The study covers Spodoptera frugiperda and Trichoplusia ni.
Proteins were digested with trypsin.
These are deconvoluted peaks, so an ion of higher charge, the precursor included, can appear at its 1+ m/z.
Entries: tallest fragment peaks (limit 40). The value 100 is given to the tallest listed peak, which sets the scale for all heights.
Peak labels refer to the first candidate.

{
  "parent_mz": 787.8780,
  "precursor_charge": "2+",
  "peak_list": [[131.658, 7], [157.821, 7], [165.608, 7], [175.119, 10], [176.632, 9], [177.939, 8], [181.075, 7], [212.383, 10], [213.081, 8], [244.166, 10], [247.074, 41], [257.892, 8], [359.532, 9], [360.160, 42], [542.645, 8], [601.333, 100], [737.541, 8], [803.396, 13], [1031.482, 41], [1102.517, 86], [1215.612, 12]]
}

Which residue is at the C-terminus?
Arginine, R.

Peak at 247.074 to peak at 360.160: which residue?
Gap 113.086: leucine or isoleucine (L/I), residue mass 113.084.

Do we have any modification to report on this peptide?
No, nothing to report.

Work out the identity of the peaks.
175.12 y1 +R, 601.33 y5, 803.40 y7 +SD, 1031.48 y9 +NN, 1102.52 y10 +A, 1215.61 y11 +L, 247.07 b2 +MD, 360.16 b3 +L

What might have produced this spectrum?
MDLLANNSDPTIDR
Estimated confidence: very strong
Close rivals: n/a

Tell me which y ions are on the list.
y1, y5, y7, y9, y10 and y11.

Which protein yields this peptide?
Polycomb group protein Psc-like (LOC118273308, A0A9R0DQV1, Spodoptera frugiperda), residues 596 to 609; number of other genes with the same peptide: 2.

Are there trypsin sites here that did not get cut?
Zero missed sites.